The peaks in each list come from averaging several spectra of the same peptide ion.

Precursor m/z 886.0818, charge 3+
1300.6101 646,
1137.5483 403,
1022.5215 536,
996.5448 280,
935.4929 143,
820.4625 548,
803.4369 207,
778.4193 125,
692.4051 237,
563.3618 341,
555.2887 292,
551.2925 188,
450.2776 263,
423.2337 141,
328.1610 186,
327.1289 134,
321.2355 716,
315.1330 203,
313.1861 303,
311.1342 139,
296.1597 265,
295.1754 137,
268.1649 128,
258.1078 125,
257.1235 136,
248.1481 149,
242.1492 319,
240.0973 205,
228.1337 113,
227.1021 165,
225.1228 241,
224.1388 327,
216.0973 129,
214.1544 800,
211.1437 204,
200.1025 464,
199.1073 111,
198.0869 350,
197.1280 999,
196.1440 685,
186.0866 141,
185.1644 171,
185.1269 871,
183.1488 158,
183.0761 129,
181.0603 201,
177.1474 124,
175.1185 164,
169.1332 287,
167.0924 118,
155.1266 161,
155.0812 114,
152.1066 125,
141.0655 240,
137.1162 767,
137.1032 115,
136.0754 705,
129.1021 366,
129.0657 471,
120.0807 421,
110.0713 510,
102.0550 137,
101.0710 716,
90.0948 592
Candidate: no peptide assigned

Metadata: Biological source: Escherichia coli. Fragmentation: HCD.